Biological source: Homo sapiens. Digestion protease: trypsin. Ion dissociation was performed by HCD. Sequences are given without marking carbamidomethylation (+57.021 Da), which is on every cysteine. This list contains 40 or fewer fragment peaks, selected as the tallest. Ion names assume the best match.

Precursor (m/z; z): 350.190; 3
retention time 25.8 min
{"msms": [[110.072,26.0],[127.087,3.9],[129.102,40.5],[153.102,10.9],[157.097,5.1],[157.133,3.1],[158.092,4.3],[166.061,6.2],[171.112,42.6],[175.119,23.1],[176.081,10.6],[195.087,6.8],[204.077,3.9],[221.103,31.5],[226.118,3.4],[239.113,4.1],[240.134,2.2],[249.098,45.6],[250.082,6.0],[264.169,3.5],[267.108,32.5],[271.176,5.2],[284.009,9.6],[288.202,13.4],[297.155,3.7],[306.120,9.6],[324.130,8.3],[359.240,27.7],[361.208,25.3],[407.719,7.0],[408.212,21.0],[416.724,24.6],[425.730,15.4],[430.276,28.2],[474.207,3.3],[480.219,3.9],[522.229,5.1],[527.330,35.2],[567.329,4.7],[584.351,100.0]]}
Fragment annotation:
  175.119 y1 +R
  288.202 y2 +I
  359.240 y3 +A
  430.276 y4 +A
  527.330 y5 +P
  264.169 y5^2
  584.351 y6 +G
  361.208 y7^2 +H
  425.730 y8^2 +E
  522.229 b5
  158.092 y1-17
  271.176 y2-17
  567.329 y6-17
  416.724 y8-18^2
  171.112 a2
  195.087 int HG
  226.118 int GPA
  239.113 int EH-28
  240.134 int PAA
  249.098 int EH-18
  267.108 int EH
  297.155 int GPAA
  306.120 int EHG-18
  324.130 int EHG
  110.072 imm(H)
Interpretation: (ac)-GVEHGPAAIR (0.99)
PTMs: acetylation on the N-terminus; Monoisotopic mass: 1047.5461 Da; Intensity explained: 75%; Bond coverage: 8 of 9; Protein: Arginase-2, mitochondrial (ARG2, P78540); Observed mass: 1047.548 Da